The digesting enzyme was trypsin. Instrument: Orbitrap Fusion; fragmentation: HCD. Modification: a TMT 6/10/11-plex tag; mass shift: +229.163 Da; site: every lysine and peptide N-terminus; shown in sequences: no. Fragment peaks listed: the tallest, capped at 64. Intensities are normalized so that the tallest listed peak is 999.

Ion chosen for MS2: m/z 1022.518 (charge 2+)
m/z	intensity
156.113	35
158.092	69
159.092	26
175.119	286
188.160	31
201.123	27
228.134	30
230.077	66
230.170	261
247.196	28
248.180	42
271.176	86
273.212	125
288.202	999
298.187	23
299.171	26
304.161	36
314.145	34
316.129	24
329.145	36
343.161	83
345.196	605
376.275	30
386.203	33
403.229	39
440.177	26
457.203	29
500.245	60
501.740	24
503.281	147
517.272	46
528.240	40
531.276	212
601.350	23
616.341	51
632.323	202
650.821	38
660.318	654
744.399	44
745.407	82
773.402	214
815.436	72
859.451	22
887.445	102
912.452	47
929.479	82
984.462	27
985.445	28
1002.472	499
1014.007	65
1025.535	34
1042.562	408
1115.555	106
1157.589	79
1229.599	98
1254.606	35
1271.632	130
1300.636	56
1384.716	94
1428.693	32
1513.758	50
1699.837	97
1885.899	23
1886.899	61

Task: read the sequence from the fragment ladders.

The precursor at m/z 1022.518 with charge 2+ has a neutral mass of 2043.021 Da.

y series, read from the C-terminus, starting from water plus a proton (19.018):
y1 175.119: +156.101 = R
y2 288.202: +113.083 = L/I
y3 403.229: +115.027 = D
y4 517.272: +114.043 = N
y5 616.341: +99.069 = V
y6 744.399: +128.058 = Q
y7 815.436: +71.037 = A
y8 929.479: +114.043 = N
y9 1042.562: +113.083 = L/I
y10 1157.589: +115.027 = D
y11 1271.632: +114.043 = N
y12 1384.716: +113.084 = L/I
y13 1513.758: +129.042 = E
y14 1699.837: +186.079 = W
Taking the last y ion from MH+ leaves 344.19 = D with the terminal +229.16

b series, N-terminal residue first, counted from a proton (1.007):
b1 345.196: +344.189 = D with the terminal +229.16
b2 531.276: +186.080 = W
b3 660.318: +129.042 = E
b4 773.402: +113.084 = L/I
b5 887.445: +114.043 = N
b6 1002.472: +115.027 = D
b7 1115.555: +113.083 = L/I
b8 1229.599: +114.044 = N
b9 1300.636: +71.037 = A
b10 1428.693: +128.057 = Q

Spectrum assigned to DWEINDLNAQVNDLR (calc. 2043.022 Da). The steps do not tell L from I, so the letters chosen there are not shown by the ladders.

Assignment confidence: very strong
Fragment assignments: y1-NH3 (158.092), imm W (159.092), y1 (175.119), internal IN (228.134), internal ND (230.077), whole tag (230.170), y2-NH3 (271.176), y2 (288.202), internal LNA (299.171), internal NAQ (314.145), internal WE (316.129), internal VND (329.145), internal IND (343.161), b1 (345.196), y3-NH3 (386.203), y3 (403.229), internal NDLN (457.203), y4-NH3 (500.245), a2 (503.281), y4 (517.272), b2 (531.276), y5 (616.341), a3 (632.323), b3 (660.318), y6 (744.399), a4 (745.407), b4 (773.402), y7 (815.436), a5 (859.451), b5 (887.445), y8-NH3 (912.452), y8 (929.479), b6-H2O (984.462), b6-NH3 (985.445), b6 (1002.472), p-NH3(2+) (1014.007), y9-NH3 (1025.535), y9 (1042.562), b7 (1115.555), y10 (1157.589), b8 (1229.599), y11-NH3 (1254.606), y11 (1271.632), b9 (1300.636), y12 (1384.716), b10 (1428.693), y13 (1513.758), y14 (1699.837)